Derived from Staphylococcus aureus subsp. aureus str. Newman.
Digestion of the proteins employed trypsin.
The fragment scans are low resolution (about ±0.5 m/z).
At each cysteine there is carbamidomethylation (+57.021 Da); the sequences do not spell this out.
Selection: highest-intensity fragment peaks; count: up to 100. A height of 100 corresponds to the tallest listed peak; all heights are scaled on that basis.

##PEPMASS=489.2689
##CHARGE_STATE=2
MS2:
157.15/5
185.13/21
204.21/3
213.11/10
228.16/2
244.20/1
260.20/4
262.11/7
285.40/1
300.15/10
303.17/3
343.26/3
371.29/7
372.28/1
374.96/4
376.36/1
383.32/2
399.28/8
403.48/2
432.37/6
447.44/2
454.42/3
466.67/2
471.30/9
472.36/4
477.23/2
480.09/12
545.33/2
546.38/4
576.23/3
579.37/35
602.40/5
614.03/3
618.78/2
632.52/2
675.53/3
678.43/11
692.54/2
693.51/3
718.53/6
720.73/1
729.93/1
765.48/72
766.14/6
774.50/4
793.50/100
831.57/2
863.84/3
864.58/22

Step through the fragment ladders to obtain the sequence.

The precursor at m/z 489.2689, charge 2+, has a neutral mass of 976.523 Da.

y ladder, starting at 19.018 for water plus a proton, read from the C-terminus:
y2 204.21: +185.19 = maybe A + N, or G + K/Q; order not shown
y3 303.17: +98.96 = V
y4 432.37: +129.20 = E
y5 579.37: +147.00 = F
y6 678.43: +99.06 = V
y7 793.50: +115.07 = D
y8 864.58: +71.08 = A
From: last y ion; to: whole peptide (MH+); difference: 112.95 = L/I

For the b series, read from the N-terminus and start from a proton (1.007):
b2 185.13: +184.12 = maybe A + L/I, or P + S; order not shown
b3 300.15: +115.02 = D
b4 399.28: +99.13 = V
b5 546.38: +147.10 = F
b6 675.53: +129.15 = E
b7 774.50: +98.97 = V
b8 831.57: +57.07 = G
Delta (MH+ - H2O - last b): 127.95 = K/Q

Peptide: IADVFEVGK | calculated mass: 976.523 Da. The mass differences alone cannot distinguish L from I or K from Q.

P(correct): 0.99
Matched peaks: 157.15 a2 | 185.13 b2 | 204.21 y2 | 300.15 b3 | 303.17 y3 | 371.29 a4 | 399.28 b4 | 432.37 y4 | 480.09 prec-H2O 2+ | 546.38 b5 | 579.37 y5 | 675.53 b6 | 678.43 y6 | 774.50 b7 | 793.50 y7 | 831.57 b8 | 864.58 y8